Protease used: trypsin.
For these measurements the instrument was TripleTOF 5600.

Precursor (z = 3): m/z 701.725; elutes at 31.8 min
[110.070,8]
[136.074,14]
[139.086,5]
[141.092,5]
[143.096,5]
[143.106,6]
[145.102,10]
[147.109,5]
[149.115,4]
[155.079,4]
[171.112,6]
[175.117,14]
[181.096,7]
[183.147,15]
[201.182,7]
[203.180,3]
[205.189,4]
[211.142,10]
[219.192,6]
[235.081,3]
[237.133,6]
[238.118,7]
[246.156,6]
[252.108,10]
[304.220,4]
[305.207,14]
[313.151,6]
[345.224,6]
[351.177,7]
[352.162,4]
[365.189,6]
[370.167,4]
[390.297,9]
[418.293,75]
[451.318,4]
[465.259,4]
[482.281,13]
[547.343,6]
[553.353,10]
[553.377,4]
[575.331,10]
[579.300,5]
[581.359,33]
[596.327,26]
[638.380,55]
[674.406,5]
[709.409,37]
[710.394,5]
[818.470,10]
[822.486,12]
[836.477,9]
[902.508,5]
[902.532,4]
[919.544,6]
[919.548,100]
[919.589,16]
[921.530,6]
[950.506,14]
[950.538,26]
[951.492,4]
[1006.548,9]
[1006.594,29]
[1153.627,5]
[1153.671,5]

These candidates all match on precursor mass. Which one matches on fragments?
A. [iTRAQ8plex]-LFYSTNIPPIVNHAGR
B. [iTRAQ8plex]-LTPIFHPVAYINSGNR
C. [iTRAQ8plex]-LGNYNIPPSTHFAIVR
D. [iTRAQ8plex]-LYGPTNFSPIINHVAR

Option D.

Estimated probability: 0.99
Fragment assignments: 175.117 y1 +R, 246.156 y2 +A, 345.224 y3 +V, 482.281 y4 +H, 596.327 y5 +N, 709.409 y6 +I, 822.486 y7 +I, 919.548 y8 +P, 1006.594 y9 +S, 1153.627 y10 +F, 418.293 b1 +[iTRAQ8plex]-L, 581.359 b2 +Y, 638.380 b3 +G, 836.477 b5 +PT, 950.538 b6 +N, 465.259 y4-NH3, 579.300 y5-NH3, 902.532 y8-NH3, 818.470 b5-H2O, 390.297 a1, 171.112 internal VA, 183.147 internal PI-CO, 211.142 internal PI, 237.133 internal HV, 252.108 internal NH, 313.151 internal PTN, 351.177 internal NHV, 575.331 internal PIINH, 110.070 Imm-H, 136.074 Imm-Y